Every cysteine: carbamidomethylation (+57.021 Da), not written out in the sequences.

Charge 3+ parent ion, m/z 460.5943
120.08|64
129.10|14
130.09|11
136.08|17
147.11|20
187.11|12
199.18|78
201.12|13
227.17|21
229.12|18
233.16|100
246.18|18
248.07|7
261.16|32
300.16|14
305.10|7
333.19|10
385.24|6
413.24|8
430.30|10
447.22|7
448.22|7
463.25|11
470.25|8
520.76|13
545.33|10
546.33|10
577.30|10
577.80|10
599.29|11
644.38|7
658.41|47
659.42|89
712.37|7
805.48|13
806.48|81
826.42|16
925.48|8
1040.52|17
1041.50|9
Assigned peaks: 147.11 = y1, 333.19 = y2, 470.25 = y3, 599.29 = y4, 712.37 = y5, 826.42 = y6, 925.48 = y7, 463.25 = y7++, 1040.52 = y8, 520.76 = y8++, 577.30 = y9++, 227.17 = b2, 129.10 = y1-H2O, 130.09 = y1-NH3, 199.18 = a2, 577.80 = y9++ M+1
Proposed sequence: LLIDVNLEHWK
ID confidence: 99%
Calculated monoisotopic mass: 1378.7609 Da; Explained intensity: 30%; Protein match: RNA-binding protein 25 (PSYICH_LOCUS531, A0A9P0G6B7); Order taken from the database: none

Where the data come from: The sample was taken from Psylliodes chrysocephalus. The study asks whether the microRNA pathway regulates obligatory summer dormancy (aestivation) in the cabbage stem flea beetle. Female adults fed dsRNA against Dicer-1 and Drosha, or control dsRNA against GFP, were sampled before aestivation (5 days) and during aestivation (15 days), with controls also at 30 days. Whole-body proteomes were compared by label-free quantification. Sample conditions: material: whole body, adult females (pool of 4). Proteins were proteolysed with trypsin. MS/MS on Q Exactive, fragmentation by HCD.